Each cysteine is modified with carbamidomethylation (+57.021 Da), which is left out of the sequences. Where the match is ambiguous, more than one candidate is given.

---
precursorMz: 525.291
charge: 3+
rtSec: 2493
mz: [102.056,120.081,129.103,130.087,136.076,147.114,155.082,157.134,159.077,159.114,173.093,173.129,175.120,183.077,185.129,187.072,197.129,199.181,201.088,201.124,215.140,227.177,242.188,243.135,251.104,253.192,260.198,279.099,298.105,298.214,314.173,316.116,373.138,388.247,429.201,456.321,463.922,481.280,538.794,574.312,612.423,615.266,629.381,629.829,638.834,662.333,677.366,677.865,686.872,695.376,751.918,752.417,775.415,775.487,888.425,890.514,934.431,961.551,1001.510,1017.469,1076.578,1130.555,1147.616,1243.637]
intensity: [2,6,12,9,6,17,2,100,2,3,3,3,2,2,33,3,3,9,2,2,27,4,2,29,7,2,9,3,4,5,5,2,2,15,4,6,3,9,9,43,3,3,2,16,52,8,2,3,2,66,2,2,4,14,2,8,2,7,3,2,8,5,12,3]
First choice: ALLQ[Deamidated]ADADYRPVLK - 99%
Elemental formula: C71H116N18O22; Matched intensity: 89%; Bond coverage: 12 of 13; Precursor neutral mass: 1572.851 Da; Order not fixed by the main ion series: P11-V12
Ion assignments: 129.10 -> y1-H2O | 130.09 -> y1-NH3 | 136.08 -> immonium Y | 147.11 -> y1 | 157.13 -> a2 | 159.08 -> int(AD-CO) | 173.09 -> int(Q[Deamidated]A-CO) | 185.13 -> b2 | 187.07 -> int(AD) | 197.13 -> int(PV) | 199.18 -> int(LL-CO) | 201.09 -> int(Q[Deamidated]A) | 215.14 -> int(LQ[Deamidated]-CO) | 227.18 -> int(LL) | 242.19 -> y2-H2O | 243.14 -> int(LQ[Deamidated]) | 251.10 -> int(DY-CO) | 260.20 -> y2 | 279.10 -> int(DY) | 298.21 -> b3 | 314.17 -> int(LQ[Deamidated]A) | 316.12 -> int(Q[Deamidated]AD) | 373.14 -> int(ADAD) | 388.25 -> y6^2+ | 429.20 -> int(LQ[Deamidated]AD) | 456.32 -> y4 | 463.92 -> y12^3+ | 481.28 -> y8^2+ | 538.79 -> y9^2+ | 574.31 -> y10^2+ | 612.42 -> y5 | 629.83 -> y11-H2O^2+ | 638.83 -> y11^2+ | 695.38 -> y12^2+ | 751.92 -> y13^2+ | 752.42 -> y13^2+ M+1 | 775.49 -> y6 | 890.51 -> y7 | 961.55 -> y8 | 1076.58 -> y9 | 1147.62 -> y10

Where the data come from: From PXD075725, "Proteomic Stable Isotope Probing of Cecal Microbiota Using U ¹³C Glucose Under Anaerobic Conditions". Sample details: organism: mouse cecal microbiota; treatment: 100% U-13C glucose labelling; medium: deoxygenated M9 medium with 0.3 g/L sodium thioglycolate; setting: anaerobic incubation. Proteolytic enzyme: trypsin. For these measurements the instrument was Orbitrap Fusion Lumos and fragmentation was done by HCD.